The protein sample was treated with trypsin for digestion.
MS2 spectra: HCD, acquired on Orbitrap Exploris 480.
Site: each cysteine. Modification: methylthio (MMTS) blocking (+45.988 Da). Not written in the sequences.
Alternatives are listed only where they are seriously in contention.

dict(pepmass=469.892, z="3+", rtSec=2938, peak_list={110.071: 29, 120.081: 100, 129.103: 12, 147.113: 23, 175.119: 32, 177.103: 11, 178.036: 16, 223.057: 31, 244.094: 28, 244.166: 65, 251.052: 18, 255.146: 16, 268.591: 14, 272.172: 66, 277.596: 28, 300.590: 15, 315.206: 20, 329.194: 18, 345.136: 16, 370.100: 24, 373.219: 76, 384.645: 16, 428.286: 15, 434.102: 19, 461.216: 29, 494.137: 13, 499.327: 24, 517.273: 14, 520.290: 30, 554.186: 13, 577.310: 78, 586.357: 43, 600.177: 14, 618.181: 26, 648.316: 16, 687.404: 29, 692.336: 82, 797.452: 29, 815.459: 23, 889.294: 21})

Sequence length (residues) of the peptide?
The peptide is 15 residues long.

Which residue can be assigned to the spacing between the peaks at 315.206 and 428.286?
For a gap of 113.080, the match is leucine or isoleucine (L/I), with residue mass 113.084.

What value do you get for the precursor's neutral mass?
By the relation M = (m/z − 1.00728) × 3, M is 1406.654 Da.

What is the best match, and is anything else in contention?
CTGGEVGATSALAPK
Probability correct: 99%

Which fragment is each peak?
y1-H2O at 129.103, y1 at 147.113, a2 at 223.057, int GGE at 244.094, y2 at 244.166, b2 at 251.052, y3 at 315.206, y4 at 428.286, b5 at 494.137, y5 at 499.327, y6 at 586.357, y7 at 687.404, y9-H2O at 797.452, y9 at 815.459
Likely also present: M[+15.9949]CHPSVDGFTPR, charge 3, m/z 470.20; its peaks: y1 at 175.119, y2 at 272.172, y3 at 373.219, b3 at 434.102, y4 at 520.290, y5 at 577.310, b5 at 618.181, y6 at 692.336, b8 at 889.294